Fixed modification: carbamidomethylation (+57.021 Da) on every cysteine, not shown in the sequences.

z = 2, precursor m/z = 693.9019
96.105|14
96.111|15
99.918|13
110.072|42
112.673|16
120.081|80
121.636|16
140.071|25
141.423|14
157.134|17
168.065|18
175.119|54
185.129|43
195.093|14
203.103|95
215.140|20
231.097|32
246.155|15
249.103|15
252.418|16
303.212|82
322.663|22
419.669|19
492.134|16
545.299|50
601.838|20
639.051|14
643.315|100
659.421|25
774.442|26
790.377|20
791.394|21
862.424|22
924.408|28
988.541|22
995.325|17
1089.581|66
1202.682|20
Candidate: LAITDVDLKDKR (confidence 99%)
PTMs: none | Calculated mass: 1385.7878 Da | Error: +1.0 ppm | Share of listed intensity explained: 37% | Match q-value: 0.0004 | Species: Aspergillus brasiliensis | Precursor neutral mass: 1385.789 Da
Fragment annotation: 157.134 -> a2, 175.119 -> y1, 185.129 -> b2, 303.212 -> y2, 545.299 -> y9^2, 601.838 -> y10^2, 659.421 -> y5, 774.442 -> y6, 988.541 -> y8, 1089.581 -> y9, 1202.682 -> y10

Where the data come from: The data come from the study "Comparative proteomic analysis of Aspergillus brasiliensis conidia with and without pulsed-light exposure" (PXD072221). The sample was obtained from Aspergillus brasiliensis CBS 101740. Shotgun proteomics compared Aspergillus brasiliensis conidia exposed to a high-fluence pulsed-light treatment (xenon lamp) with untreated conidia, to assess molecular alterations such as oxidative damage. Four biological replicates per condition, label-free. Conditions of this sample: strain: CBS 101740; material: conidia; treatment: pulsed light; dose: 1.24 J/cm2. enzyme=trypsin. These spectra were measured on Q Exactive HF.